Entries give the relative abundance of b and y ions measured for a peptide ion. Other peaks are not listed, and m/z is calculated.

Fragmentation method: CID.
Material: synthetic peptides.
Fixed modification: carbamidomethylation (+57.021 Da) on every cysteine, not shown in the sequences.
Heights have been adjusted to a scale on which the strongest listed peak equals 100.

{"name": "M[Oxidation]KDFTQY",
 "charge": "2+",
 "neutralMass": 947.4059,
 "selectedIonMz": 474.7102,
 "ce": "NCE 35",
 "masses": [182.081, 276.138, 310.140, 320.144, 384.173, 391.165, 401.193, 411.187, 538.233, 558.256, 639.281, 673.283, 767.339, 801.378],
 "heights": [51, 8, 12, 1, 61, 5, 2, 8, 7, 1, 21, 7, 100, 2],
 "ann": ["y1", "b2", "y2", "b5 2+", "b6 2+", "b3", "y6 2+", "y3", "b4", "y4", "b5", "y5", "b6", "y6"]}

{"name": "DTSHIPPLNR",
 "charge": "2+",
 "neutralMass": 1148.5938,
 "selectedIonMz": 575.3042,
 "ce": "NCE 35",
 "masses": [175.119, 423.751, 441.173, 467.267, 499.299, 517.791, 554.257, 596.352, 651.310, 709.436, 975.489],
 "heights": [1, 6, 19, 4, 3, 9, 57, 100, 1, 11, 1],
 "ann": ["y1", "y7 2+", "b4", "y8 2+", "y4", "y9 2+", "b5", "y5", "b6", "y6", "b9"]}

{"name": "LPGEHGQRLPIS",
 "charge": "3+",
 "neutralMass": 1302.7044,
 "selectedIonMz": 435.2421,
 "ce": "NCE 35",
 "masses": [211.144, 385.730, 494.770, 543.296, 547.291, 585.372, 595.817, 599.838],
 "heights": [2, 1, 5, 12, 26, 2, 100, 34],
 "ann": ["b2", "y7 2+", "b9 2+", "b10 2+", "y10 2+", "y5", "y11 2+", "b11 2+"]}